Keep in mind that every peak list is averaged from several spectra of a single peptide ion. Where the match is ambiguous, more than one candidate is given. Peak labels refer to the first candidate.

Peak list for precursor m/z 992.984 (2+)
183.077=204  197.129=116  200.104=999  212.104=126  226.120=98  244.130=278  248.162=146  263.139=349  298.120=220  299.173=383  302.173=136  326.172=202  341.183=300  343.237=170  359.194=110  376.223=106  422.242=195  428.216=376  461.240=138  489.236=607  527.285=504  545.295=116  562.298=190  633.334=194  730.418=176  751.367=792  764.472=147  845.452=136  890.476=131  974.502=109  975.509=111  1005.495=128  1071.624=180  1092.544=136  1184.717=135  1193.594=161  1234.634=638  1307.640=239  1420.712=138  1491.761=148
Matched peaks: b2-NH3 at 183.077 | b2 at 200.104 | y2 at 248.162 | b3 at 299.173 | y3-NH3 at 359.194 | y3 at 376.223 | y4 at 562.298 | y5 at 633.334 | y8 at 890.476 | y9 at 1005.495 | y10 at 1092.544 | y11 at 1193.594 | y12 at 1307.640 | y13 at 1420.712 | y14 at 1491.761
Candidate sequences:
1) AQVY(+31.99)ALNTSDGTVAWQTK, high
PTMs: dioxidation on Y4
Calculated mass: 1983.9538 Da
Share of listed intensity explained: 35%
From protein: Outer membrane protein assembly factor BamB (bamB, P77774)
Position in protein: 129-146
Order not fixed by the main ion series: A1-Q2, G11-V13, T17-K18

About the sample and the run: The sample derives from Escherichia coli. Precursors were fragmented using HCD.